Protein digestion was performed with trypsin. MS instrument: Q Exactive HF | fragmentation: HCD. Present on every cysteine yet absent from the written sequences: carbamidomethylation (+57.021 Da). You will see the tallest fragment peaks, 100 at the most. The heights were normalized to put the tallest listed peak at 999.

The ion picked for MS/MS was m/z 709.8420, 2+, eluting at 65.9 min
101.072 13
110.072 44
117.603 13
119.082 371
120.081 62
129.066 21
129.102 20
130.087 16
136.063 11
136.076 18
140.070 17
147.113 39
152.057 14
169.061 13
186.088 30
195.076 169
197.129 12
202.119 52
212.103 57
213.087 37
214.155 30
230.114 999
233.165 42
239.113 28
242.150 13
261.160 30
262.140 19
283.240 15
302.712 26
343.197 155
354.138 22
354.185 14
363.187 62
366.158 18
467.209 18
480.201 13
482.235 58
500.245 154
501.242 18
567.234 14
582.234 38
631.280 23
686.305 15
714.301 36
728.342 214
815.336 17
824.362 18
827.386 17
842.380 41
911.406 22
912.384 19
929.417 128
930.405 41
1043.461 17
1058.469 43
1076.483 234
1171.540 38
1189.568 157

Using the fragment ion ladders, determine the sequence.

From precursor m/z 709.8420 and charge 2+, the neutral mass comes to 1417.669 Da.

We read the y series from the C-terminus, starting from water plus a proton (19.018):
y1 147.113: +128.095 = K
y2 262.140: +115.027 = D
y3 363.187: +101.047 = T
y4 500.245: +137.058 = H
y5 631.280: +131.035 = M
y6 728.342: +97.062 = P
y7 842.380: +114.038 = N
y8 929.417: +87.037 = S
y9 1076.483: +147.066 = F
y10 1189.568: +113.085 = L/I
Difference between MH+ and the last y ion: 229.11 = maybe Q + T; order not shown

The b ladder begins at 1.007 (a proton) and is read from the N-terminus:
b2 230.114: +229.107 = maybe Q + T; order not shown
b3 343.197: +113.083 = L/I

Reading, N- to C-terminus: {229.107}LFSNPMHTDK (unresolved stretches are given as masses). Each L may be isoleucine.

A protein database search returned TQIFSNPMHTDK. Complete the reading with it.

TQ accounts for the 229.107 gap (calc. 229.106).
Peptide mass: 1417.666 Da (calculated).

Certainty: 0.99
Peak annotations:
Q immonium 101.07
H immonium 110.07
F immonium 120.08
y1-H2O 129.10
y1-NH3 130.09
y1 147.11
a2 202.12
b2-H2O 212.10
b2-NH3 213.09
int(QI-CO) 214.16
b2 230.11
int(IF-CO) 233.17
int(HT) 239.11
int(QI) 242.15
int(IF) 261.16
y2 262.14
b3 343.20
int(HTD) 354.14
y3 363.19
int(PMH) 366.16
int(PMHT) 467.21
int(NPMH) 480.20
y4-H2O 482.24
y4 500.25
int(PMHTD) 582.23
y5 631.28
y6 728.34
y7 842.38
y8-H2O 911.41
y8-NH3 912.38
y8 929.42
y9-H2O 1058.47
y9 1076.48
y10 1189.57